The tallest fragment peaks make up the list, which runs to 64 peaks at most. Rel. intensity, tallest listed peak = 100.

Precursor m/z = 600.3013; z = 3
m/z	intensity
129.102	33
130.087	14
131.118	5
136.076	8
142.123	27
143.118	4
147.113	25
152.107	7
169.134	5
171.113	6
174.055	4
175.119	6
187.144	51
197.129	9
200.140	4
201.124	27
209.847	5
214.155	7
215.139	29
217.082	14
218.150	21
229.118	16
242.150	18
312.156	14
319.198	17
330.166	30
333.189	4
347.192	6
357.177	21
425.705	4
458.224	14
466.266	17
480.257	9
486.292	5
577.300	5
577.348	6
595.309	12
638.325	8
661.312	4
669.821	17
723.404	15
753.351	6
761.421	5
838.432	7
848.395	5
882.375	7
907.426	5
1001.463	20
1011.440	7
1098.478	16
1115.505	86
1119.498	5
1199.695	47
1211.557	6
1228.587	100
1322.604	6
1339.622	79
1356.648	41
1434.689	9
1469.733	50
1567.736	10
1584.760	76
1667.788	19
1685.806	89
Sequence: ITDLQLNM[+31.9898]DKEFTAK, fairly confident, 90%
Modified residues: dioxidation on M8 | Formula: C77H127N19O28S | Theoretical neutral mass: 1797.8819 Da | Error: +0.1 ppm | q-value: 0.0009 | Protein: YNCE-like beta-propeller domain-containing protein (NCAV_0415, A0A2K5APS5) | Location: 211-225 | Precursor neutral mass: 1797.882 Da
Assignments: 147.113: y1; 218.150: y2; 319.198: y3; 466.266: y4; 595.309: y5; 723.404: y6; 838.432: y7; 1001.463: y8; 1115.505: y9; 1228.587: y10; 1356.648: y11; 1469.733: y12; 1584.760: y13; 1685.806: y14; 215.139: b2; 330.166: b3; 129.102: y1-H2O; 130.087: y1-NH3; 200.140: y2-H2O; 201.124: y2-NH3; 577.300: y5-H2O; 1098.478: y9-NH3; 1211.557: y10-NH3; 1339.622: y11-NH3; 669.821: y11-H2O(2+); 1567.736: y13-NH3; 1667.788: y14-H2O; 197.129: b2-H2O; 312.156: b3-H2O; 187.144: a2; 214.155: int(LQ-CO); 217.082: int(TD); 229.118: int(DL); 242.150: int(LQ); 357.177: int(DLQ); 458.224: int(TDLQ)

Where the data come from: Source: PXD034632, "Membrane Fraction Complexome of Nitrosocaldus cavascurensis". The analysed material came from Candidatus Nitrosocaldus cavascurensis. Sample details: material: cell membrane fraction; medium: freshwater medium with 1 mM ammonium chloride and 1 mM pyruvate; setting: bioreactor batch culture at 68 °C, pH 7.0; extract: n-dodecyl-beta-D-maltoside solubilized membrane proteins, blue-native PAGE gel bands. Peptides were produced with trypsin as the protease. Instrument used: Q Exactive HF. Multiply charged fragments may be listed at their singly charged m/z, since the data were charge-deconvoluted.